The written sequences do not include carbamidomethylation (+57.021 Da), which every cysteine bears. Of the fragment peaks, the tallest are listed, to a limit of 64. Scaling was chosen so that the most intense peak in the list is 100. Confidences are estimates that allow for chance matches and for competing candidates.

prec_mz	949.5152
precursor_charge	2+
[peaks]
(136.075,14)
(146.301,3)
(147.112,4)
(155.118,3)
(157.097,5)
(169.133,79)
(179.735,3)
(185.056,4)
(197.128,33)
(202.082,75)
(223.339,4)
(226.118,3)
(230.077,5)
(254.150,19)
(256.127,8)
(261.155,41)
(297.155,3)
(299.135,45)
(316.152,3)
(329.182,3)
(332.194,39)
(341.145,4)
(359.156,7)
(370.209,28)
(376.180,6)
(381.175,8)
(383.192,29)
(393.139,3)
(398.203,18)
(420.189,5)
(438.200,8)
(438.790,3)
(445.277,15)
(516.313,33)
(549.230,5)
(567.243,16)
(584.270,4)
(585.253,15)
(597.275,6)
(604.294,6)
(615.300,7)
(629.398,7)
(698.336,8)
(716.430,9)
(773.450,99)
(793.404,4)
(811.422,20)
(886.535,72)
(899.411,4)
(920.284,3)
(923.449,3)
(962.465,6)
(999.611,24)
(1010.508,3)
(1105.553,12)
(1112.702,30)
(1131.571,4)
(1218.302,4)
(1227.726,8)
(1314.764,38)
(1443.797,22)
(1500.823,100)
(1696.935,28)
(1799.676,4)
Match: SNPVGESDLLIGSIALANK, almost certain, 99%
Precursor mass error: +0.1 ppm
Explained intensity: 85%
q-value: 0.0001
Protein's organism: Nitrososphaera viennensis
Order not fixed by the main ion series: S1-N2
Annotated peaks: y1 at 147.112 | y2 at 261.155 | y3 at 332.194 | y4 at 445.277 | y5 at 516.313 | y6 at 629.398 | y7 at 716.430 | y8 at 773.450 | y9 at 886.535 | y10 at 999.611 | y11 at 1112.702 | y12 at 1227.726 | y13 at 1314.764 | y14 at 1443.797 | y15 at 1500.823 | y17 at 1696.935 | b2 at 202.082 | b3 at 299.135 | b4 at 398.203 | b6 at 584.270 | b9 at 899.411 | b2-NH3 at 185.056 | b4-NH3 at 381.175 | b5-NH3 at 438.200 | b6-NH3 at 567.243 | a4 at 370.209 | int VG at 157.097 | int PV-CO at 169.133 | int PV at 197.128 | int PVG at 254.150 | int SDL at 316.152 | int GSIA at 329.182 | int PVGE at 383.192 | int PVGESD at 585.253

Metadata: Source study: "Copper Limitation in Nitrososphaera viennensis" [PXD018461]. The analysed material came from Nitrososphaera viennensis EN76. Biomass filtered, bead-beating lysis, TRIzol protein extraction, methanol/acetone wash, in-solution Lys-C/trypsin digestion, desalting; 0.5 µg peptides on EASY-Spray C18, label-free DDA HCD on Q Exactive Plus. The sample: strain: EN76; material: cells; treatment: copper limitation (TETA chelator); time: 13 days; extract: TRIzol protein extract. Cleavage enzyme: trypsin. The spectra were recorded on Q Exactive Plus. The peak lists were processed by MaxQuant, which moves fragments of known charge to their 1+ m/z.